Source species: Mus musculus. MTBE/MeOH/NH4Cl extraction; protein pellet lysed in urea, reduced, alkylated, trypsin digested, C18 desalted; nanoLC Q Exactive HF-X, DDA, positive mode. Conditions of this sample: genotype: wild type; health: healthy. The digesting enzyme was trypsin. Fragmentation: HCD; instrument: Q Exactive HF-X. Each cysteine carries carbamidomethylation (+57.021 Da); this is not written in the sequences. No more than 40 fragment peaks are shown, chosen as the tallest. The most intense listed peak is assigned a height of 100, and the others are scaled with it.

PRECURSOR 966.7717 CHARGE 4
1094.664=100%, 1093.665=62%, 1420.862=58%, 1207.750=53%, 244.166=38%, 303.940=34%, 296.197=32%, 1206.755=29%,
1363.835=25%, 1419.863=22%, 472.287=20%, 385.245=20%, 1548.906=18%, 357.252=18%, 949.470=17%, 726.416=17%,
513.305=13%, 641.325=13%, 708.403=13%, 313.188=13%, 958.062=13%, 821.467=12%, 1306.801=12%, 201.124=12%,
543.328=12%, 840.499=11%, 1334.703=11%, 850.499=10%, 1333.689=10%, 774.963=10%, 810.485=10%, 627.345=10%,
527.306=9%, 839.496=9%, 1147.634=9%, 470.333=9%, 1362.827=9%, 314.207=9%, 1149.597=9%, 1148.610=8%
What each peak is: 472.287 y4 | 543.328 y5 +A | 949.470 y8 +ENY | 1149.597 y10 +SL | 1333.689 y12 +IA | 641.325 b8 | 1334.703 y12 13C
Peptide: TSAAPGGVPLQPQDLEFTKLPNGLVIASLENYAPLSR [tentative]
Measured neutral mass: 3863.058 Da